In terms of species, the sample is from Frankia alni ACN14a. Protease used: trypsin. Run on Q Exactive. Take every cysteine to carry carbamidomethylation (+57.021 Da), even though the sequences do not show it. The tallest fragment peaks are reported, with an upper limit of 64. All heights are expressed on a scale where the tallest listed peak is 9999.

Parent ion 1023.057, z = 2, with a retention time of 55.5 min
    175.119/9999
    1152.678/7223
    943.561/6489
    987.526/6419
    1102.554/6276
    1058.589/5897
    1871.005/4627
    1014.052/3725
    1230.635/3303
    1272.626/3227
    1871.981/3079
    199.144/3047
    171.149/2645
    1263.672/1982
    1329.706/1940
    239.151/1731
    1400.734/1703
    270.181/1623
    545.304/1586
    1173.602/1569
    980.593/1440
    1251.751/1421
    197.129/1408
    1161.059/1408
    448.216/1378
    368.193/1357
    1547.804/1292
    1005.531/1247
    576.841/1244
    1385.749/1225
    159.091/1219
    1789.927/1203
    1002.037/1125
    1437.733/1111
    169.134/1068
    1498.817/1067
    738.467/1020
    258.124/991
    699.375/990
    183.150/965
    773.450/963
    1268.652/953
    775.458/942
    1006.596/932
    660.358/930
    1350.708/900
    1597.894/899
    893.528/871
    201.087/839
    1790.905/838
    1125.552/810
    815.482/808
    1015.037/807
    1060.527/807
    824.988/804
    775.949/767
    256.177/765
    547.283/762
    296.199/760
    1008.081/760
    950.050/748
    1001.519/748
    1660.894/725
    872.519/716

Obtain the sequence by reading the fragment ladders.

The precursor at m/z 1023.057, charge 2+, has a neutral mass of 2044.099 Da.

y-ion series, C-terminus onward, starting at 19.018 (water plus a proton):
y1 175.119: +156.101 = R
y ion 448.216: +273.097 = a gap consistent with C(+57.02) + L/I, or S + W
y ion 547.283: +99.067 = V
y ion 660.358: +113.075 = L/I
y ion 773.450: +113.092 = L/I
y ion 872.519: +99.069 = V
y ion 943.561: +71.042 = A
y ion 1058.589: +115.028 = D
y ion 1230.635: +172.046 = a gap consistent with D + G
y ion 1329.706: +99.071 = V
y ion 1400.734: +71.028 = A
y ion 1547.804: +147.070 = F
y ion 1660.894: +113.090 = L/I
y ion 1789.927: +129.033 = E
Interval from the last y ion to the full peptide (MH+): 255.18 = a gap consistent with R + V

b ladder as read from the N-terminus, with a proton (1.007) as the base:
b2 256.177: +255.170 = a gap consistent with R + V
b ion 815.482: +559.305 = an open gap
b ion 987.526: +172.044 = a gap consistent with D + G
b ion 1102.554: +115.028 = D
b ion 1173.602: +71.048 = A
b ion 1385.749: +212.147 = a gap consistent with L/I + V
b ion 1498.817: +113.068 = L/I
b ion 1597.894: +99.077 = V
b ion 1871.005: +273.111 = a gap consistent with C(+57.02) + L/I, or S + W
Between the last b ion and the whole peptide (MH+ - H2O): 156.09 = R

The steps fix (255.170 Da)ELFAV(172.044 Da)DAVLLV(273.111 Da)R, where a mass stands for residues that they leave open. Mass does not tell L from I, so L stands for either.

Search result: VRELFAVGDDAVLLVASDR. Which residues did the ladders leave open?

255.170: VR, 255.170 by calculation
172.044: GD, 172.048 by calculation
273.111: ASD, 273.096 by calculation
Total: 2044.095 Da calculated, 2044.099 Da from the precursor.

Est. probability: 0.99
Annotation:
m/z 175.119: y1
m/z 448.216: y4
m/z 547.283: y5
m/z 660.358: y6
m/z 773.450: y7
m/z 872.519: y8
m/z 943.561: y9
m/z 1058.589: y10
m/z 1230.635: y12
m/z 1329.706: y13
m/z 1400.734: y14
m/z 1547.804: y15
m/z 1660.894: y16
m/z 1789.927: y17
m/z 256.177: b2
m/z 815.482: b7
m/z 987.526: b9
m/z 1102.554: b10
m/z 1173.602: b11
m/z 1385.749: b13
m/z 1498.817: b14
m/z 1597.894: b15
m/z 1871.005: b18
m/z 239.151: b2-NH3
m/z 368.193: b3-NH3
m/z 699.375: b6-NH3
m/z 1014.052: precursor-H2O^2